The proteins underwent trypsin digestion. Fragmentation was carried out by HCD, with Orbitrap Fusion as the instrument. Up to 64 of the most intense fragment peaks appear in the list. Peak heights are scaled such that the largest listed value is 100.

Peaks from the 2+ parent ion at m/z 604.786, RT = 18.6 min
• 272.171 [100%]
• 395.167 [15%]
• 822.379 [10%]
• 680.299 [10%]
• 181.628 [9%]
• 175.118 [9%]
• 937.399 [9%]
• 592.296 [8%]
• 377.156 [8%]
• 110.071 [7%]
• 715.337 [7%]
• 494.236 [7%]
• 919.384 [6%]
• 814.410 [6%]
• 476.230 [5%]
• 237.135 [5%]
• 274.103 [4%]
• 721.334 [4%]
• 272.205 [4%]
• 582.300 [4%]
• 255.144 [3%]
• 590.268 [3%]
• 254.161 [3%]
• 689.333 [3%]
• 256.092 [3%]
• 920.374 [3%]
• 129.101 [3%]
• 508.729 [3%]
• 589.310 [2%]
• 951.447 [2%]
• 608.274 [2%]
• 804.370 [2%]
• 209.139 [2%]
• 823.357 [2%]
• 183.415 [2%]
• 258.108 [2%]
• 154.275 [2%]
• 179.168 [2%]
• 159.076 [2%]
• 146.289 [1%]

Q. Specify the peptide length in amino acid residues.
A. The peptide has 10 residues.

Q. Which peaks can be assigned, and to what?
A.
| m/z | ion |
|---|---|
| 175.118 | y1 +R |
| 272.171 | y2 +P |
| 715.337 | y6 |
| 814.410 | y7 +V |
| 951.447 | y8 +H |
| 476.230 | y8(2+) |
| 258.108 | b2 +EQ |
| 395.167 | b3 +H |
| 494.236 | b4 +V |
| 608.274 | b5 +N |
| 822.379 | b7 +VD |
| 937.399 | b8 +D |
| 254.161 | y2-18 |
| 255.144 | y2-17 |
| 377.156 | b3-18 |
| 590.268 | b5-18 |
| 689.333 | b6-18 |
| 804.370 | b7-18 |
| 919.384 | b8-18 |
| 920.374 | b8-17 |
| 508.729 | b9-18(2+) |
| 209.139 | internal HV-28 |
| 237.135 | internal HV |
| 110.071 | imm(H) |

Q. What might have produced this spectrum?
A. {"EQHVNVDDPR": "99%"}